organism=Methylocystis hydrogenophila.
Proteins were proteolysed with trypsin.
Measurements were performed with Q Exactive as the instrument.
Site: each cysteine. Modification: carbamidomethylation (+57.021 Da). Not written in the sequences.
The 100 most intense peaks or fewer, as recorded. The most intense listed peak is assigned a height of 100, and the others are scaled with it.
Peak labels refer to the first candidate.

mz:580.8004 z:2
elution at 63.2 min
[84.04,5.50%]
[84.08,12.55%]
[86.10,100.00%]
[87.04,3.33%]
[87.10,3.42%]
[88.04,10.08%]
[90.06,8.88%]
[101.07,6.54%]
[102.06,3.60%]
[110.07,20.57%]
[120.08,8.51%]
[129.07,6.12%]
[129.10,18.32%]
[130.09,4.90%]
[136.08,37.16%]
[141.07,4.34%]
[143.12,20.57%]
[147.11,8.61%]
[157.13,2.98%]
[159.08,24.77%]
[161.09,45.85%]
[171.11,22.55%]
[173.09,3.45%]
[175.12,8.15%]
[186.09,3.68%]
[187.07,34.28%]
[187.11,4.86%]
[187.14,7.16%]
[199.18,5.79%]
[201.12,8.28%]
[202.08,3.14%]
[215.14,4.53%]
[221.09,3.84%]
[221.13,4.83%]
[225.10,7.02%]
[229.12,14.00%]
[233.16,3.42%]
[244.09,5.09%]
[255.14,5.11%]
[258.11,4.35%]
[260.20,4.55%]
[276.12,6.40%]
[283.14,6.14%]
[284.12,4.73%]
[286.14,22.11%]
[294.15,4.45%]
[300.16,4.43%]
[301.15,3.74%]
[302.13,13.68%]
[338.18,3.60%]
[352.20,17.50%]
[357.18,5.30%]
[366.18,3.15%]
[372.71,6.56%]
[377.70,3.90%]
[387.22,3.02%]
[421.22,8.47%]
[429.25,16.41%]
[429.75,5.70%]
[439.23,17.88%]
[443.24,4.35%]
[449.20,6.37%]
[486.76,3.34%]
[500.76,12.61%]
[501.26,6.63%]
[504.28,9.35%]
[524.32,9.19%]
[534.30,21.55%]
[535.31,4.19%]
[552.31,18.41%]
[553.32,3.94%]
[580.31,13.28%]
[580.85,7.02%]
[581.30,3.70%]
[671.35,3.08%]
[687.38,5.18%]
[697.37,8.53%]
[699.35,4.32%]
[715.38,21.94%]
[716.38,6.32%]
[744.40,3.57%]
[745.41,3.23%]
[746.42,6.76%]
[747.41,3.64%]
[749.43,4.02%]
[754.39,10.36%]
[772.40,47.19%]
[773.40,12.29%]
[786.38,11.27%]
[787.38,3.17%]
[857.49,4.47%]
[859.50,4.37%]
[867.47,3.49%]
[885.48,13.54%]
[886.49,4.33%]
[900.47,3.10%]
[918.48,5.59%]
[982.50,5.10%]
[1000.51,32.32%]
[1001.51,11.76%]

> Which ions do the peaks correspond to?
y1 +A at 90.06, y2 +A at 161.09, y3 +D at 276.12, b2 +TL at 215.14, b3 +H at 352.20, b4 +S at 439.23, b5 +L at 552.31, b6 +Y at 715.38, b7 +G at 772.40, b8 +L at 885.48, b8^2 at 443.24, b9 +D at 1000.51, b9^2 at 500.76, y3-H2O at 258.11, b4-H2O at 421.22, b5-H2O at 534.30, b6-H2O at 697.37, b7-H2O at 754.39, b7-H2O^2 at 377.70, b8-H2O at 867.47, b9-H2O at 982.50, a2 at 187.14, a5 at 524.32, a6 at 687.38, a7 at 744.40, a8 at 857.49, GL-CO internal at 143.12, DA-CO internal at 159.08, GL internal at 171.11, DA internal at 187.07, SL internal at 201.12, YG internal at 221.09, HS internal at 225.10, LD internal at 229.12, GLD internal at 286.14, LDA internal at 300.16, LHS internal at 338.18, GLDA internal at 357.18, YGLD internal at 449.20, L/I immonium at 86.10, D immonium at 88.04, H immonium at 110.07, Y immonium at 136.08, L/I immonium+i at 87.10, b5-H2O+i at 535.31, b5+i at 553.32, b6+i at 716.38, b7+i at 773.40, b8+i at 886.49, b9+i at 1001.51

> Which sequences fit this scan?
1. TLHSLYGLDAA (99%)

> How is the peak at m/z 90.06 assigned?
m/z 90.06 is labelled y1, which refers to the last residue (A), charge 1+.

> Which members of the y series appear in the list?
y1, y2 and y3.

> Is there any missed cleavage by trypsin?
The peptide contains none.